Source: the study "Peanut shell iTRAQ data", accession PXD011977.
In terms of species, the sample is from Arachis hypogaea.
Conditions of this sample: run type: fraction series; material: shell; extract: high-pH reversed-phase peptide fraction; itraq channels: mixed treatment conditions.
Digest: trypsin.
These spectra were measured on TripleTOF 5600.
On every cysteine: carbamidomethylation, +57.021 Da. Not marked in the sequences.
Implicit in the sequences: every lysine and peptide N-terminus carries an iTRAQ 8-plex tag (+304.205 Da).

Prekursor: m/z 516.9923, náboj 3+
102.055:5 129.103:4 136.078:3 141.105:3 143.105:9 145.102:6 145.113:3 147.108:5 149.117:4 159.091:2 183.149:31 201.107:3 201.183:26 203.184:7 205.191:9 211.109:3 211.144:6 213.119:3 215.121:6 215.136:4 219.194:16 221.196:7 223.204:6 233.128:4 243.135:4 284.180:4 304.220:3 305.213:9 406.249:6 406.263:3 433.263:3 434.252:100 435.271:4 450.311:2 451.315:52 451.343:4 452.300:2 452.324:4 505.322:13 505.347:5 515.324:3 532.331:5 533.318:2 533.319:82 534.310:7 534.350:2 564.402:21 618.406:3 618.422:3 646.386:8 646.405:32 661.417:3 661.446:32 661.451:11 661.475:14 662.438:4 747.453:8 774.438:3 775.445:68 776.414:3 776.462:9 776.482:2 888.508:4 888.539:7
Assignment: EVIELPIK, secure
Modified residues: only the fixed ones | Monoisotopic mass: 1547.9748 Da | Precursor error: -12.7 ppm | Bond coverage: 7 of 7 | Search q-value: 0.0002
Fragment ions: 102.055 [E immonium], 183.149 [internal LP-CO], 211.144 [internal LP], 215.136 [internal IE-CO], 243.135 [internal IE], 305.213 [intact tag], 434.252 [b1], 451.315 [y1], 452.324 [y1 isotope], 505.322 [a2], 533.319 [b2], 564.402 [y2], 618.406 [a3], 646.405 [b3], 661.451 [y3], 747.453 [a4], 775.445 [b4]